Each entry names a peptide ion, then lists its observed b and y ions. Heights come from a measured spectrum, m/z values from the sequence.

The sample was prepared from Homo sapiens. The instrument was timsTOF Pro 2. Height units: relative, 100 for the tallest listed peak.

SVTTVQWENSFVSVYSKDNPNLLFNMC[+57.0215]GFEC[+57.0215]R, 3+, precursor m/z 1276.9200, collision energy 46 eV
-----
> 389.203,18 b4
> 464.192,39 y3
> 488.271,39 b5
> 616.330,77 b6
> 668.282,37 y5
> 828.313,42 y6
> 829.368,53 y13++
> 931.452,34 b8
> 1073.396,45 y8
> 1132.527,50 b10
> 1220.465,55 y9
> 1226.048,47 y20++
> 1248.606,100 b22++
> 1279.595,37 b11
> 1333.549,34 y10
> 1378.664,16 b12
> 1378.682,16 b24++
> 1435.703,48 b25++
> 1449.654,18 y24++
> 1607.215,18 y26++
> 1609.750,55 b28++
> 1657.728,39 y13
> 1671.244,40 y27++
-----

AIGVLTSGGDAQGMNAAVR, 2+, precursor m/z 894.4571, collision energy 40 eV
-----
> 242.150,38 b3
> 341.218,100 b4
> 345.224,38 y3
> 416.262,15 y4
> 454.302,22 b5
> 530.305,5 y5
> 555.350,16 b6
> 642.382,5 b7
> 661.345,11 y6
> 718.366,15 y7
> 756.425,11 b9
> 846.425,38 y8
> 917.462,15 y9
> 942.489,14 b11
> 1032.489,5 y10
> 1089.511,20 y11
> 1146.532,34 y12
> 1233.564,22 y13
> 1258.610,22 b14
> 1334.612,39 y14
> 1443.690,10 b16
> 1447.696,21 y15
> 1613.795,20 b18
-----

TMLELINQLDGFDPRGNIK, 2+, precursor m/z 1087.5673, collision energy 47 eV
-----
> 346.180,77 b3
> 588.306,100 b5
> 684.415,49 y6
> 701.390,47 b6
> 1118.559,74 y10
> 1231.643,77 y11
> 1473.745,72 y13
> 1490.720,19 b13
-----

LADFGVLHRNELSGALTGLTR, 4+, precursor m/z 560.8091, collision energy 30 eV
-----
> 389.251,100 y3
> 446.272,23 y4
> 447.224,13 b4
> 504.245,36 b5
> 547.320,87 y5
> 603.314,23 b6
> 626.825,11 b11++
> 660.404,24 y6
> 726.883,21 b13++
> 731.441,20 y7
> 755.394,36 b14++
> 762.916,60 y14++
> 788.462,10 y8
> 790.913,48 b15++
> 819.458,30 y15++
> 875.495,8 y9
> 897.503,31 y17++
> 1252.643,8 b11
-----

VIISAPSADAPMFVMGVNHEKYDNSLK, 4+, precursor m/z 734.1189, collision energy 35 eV
-----
> 213.160,42 b2
> 326.244,40 b3
> 347.229,31 y3
> 413.276,39 b4
> 461.272,42 y4
> 484.313,37 b5
> 567.283,15 y9++
> 576.299,18 y5
> 581.366,15 b6
> 624.304,65 y10++
> 668.398,32 b7
> 673.839,28 y11++
> 702.349,47 y12++
> 739.362,18 y6
> 739.435,32 b8
> 767.870,29 y13++
> 817.404,56 y14++
> 854.462,26 b9
> 867.457,7 y7
> 890.938,85 y15++
> 925.499,7 b10
> 956.458,29 y16++
> 996.500,28 y8
> 1004.985,100 y17++
> 1040.503,35 y18++
> 1098.017,26 y19++
> 1098.053,7 b21++
> 1133.535,26 y20++
> 1133.559,29 y9
> 1153.592,33 b12
> 1177.051,19 y21++
> 1225.578,36 y22++
> 1247.601,8 y10
> 1261.096,8 y23++
> 1403.691,44 y12
> 1534.732,34 y13
-----

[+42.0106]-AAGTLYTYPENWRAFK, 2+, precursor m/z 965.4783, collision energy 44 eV
-----
> 242.114,57 b3
> 343.161,57 b4
> 456.245,84 b5
> 521.319,82 y4
> 619.309,51 b6
> 707.399,45 y5
> 720.356,94 b7
> 821.442,100 y6
> 1047.537,100 y8
> 1210.600,53 y9
> 1311.648,25 y10
> 1474.711,20 y11
> 1587.795,22 y12
-----

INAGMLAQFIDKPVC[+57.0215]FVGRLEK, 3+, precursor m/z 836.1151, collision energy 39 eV
-----
> 228.134,12 b2
> 299.171,39 b3
> 356.193,78 b4
> 389.239,65 y3
> 487.233,53 b5
> 600.317,23 b6
> 602.362,20 y5
> 602.829,27 y10++
> 666.876,10 y11++
> 671.354,10 b7
> 701.430,71 y6
> 724.390,39 y12++
> 780.932,35 y13++
> 799.413,10 b8
> 848.499,42 y7
> 854.466,35 y14++
> 918.495,25 y15++
> 946.482,10 b9
> 954.014,100 y16++
> 981.502,25 b18++
> 1008.530,21 y8
> 1010.556,70 y17++
> 1076.076,44 y18++
> 1104.587,11 y19++
> 1107.598,32 y9
> 1140.106,84 y20++
> 1174.593,32 b11
> 1197.127,57 y21++
> 1204.651,32 y10
> 1332.746,47 y11
> 1447.773,36 y12
> 1560.857,21 y13
-----

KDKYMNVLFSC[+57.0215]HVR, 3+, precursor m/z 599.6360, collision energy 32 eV
-----
> 274.187,14 y2
> 329.658,41 y5++
> 372.224,73 b3
> 403.192,86 y6++
> 411.246,60 y3
> 440.223,31 b7++
> 570.299,61 b9++
> 571.277,55 y4
> 658.309,27 y5
> 666.328,14 b5
> 777.389,27 y12++
> 780.371,16 b6
> 805.377,49 y6
> 879.439,100 b7
> 918.461,60 y7
> 1425.677,32 y11
-----

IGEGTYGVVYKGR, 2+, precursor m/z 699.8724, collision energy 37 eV
-----
> 360.235,17 y3
> 458.225,84 b5
> 523.299,53 y4
> 622.367,43 y5
> 721.436,69 y6
> 778.457,100 y7
> 1042.568,17 y9
> 1285.654,64 y12
-----

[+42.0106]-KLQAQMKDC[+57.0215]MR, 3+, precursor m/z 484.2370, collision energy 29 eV
-----
> 306.159,16 y2
> 306.179,24 b5++
> 420.680,26 y6++
> 466.190,100 y3
> 520.228,11 y8++
> 573.276,23 b9++
> 581.217,32 y4
> 584.257,50 y9++
> 640.799,33 y10++
> 709.312,92 y5
> 742.392,56 b6
> 840.352,45 y6
> 968.411,26 y7
> 1039.448,14 y8
-----

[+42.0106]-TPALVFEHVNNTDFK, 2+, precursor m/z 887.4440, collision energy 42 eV
-----
> 294.181,89 y2
> 409.208,50 y3
> 510.256,74 y4
> 738.342,100 y6
> 837.410,79 y7
> 974.469,60 y8
> 1103.512,37 y9
> 1250.580,71 y10
> 1349.648,48 y11
> 1462.733,18 y12
> 1533.770,39 y13
-----

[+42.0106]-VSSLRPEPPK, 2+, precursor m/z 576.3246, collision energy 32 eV
-----
> 244.166,70 y2
> 470.261,96 y4
> 567.314,100 y5
> 723.415,100 y6
> 836.499,67 y7
-----

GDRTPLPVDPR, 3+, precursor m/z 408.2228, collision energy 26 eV
-----
> 272.172,95 y2
> 329.157,100 b3
> 430.204,72 b4
> 583.320,42 y5
> 640.341,42 b6
-----